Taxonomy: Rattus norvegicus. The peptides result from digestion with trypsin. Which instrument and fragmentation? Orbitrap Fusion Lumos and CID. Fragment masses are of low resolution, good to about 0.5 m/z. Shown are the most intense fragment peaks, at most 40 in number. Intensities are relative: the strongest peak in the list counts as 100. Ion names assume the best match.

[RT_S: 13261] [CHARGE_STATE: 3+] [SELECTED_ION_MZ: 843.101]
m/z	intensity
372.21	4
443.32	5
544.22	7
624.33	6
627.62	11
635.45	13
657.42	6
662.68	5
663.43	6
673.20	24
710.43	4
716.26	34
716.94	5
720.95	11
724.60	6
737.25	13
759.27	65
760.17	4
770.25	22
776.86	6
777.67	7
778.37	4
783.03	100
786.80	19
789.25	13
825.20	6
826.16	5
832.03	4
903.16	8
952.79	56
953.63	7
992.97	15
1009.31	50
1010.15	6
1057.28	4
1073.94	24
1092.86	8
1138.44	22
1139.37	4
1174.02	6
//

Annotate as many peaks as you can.
544.22 = b(3) | 624.33 = y(5) | 657.42 = b(4) | 724.60 = b(9)^2 | 789.25 = b(10)^2 | 903.16 = b(12)^2 | 952.79 = b(13)^2 | 992.97 = y(15)^2 | 1009.31 = b(14)^2 | 1057.28 = y(16)^2 | 1073.94 = b(15)^2 | 1092.86 = y(17)^2 | 1138.44 = b(16)^2

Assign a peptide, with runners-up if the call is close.
(tmt)-NAEIGNK(tmt)DFELDVLEEAY (near certain)